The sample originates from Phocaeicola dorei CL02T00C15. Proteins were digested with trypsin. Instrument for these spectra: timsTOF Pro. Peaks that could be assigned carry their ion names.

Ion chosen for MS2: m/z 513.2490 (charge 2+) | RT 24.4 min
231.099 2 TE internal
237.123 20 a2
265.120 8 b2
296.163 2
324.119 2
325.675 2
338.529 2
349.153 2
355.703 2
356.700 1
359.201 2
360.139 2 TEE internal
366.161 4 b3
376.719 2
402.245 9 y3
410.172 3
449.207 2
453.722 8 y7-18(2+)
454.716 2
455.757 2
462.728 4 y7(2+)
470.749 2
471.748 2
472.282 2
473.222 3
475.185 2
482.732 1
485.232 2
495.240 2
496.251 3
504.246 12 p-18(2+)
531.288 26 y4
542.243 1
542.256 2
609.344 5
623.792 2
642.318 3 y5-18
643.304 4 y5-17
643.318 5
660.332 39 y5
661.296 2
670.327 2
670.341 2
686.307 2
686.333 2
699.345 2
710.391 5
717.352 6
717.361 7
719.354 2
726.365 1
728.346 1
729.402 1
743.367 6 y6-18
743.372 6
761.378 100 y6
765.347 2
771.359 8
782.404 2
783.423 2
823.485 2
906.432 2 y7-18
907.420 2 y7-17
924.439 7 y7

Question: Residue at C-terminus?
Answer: R = arginine.

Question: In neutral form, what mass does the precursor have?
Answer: 1024.483 Da, which is the difference m/z − 1.00728 multiplied by 2.

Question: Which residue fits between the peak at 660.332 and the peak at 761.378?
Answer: The distance between the peaks is 101.046, which fits the residue mass of threonine (T), 101.048.

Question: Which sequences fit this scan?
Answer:
1) TYTEENLR (almost certain)

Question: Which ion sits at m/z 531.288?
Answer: m/z 531.288 represents y4, namely the last 4 residues (ENLR), charge 1+.

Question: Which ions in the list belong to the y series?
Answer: y3, y4, y5, y6 and y7.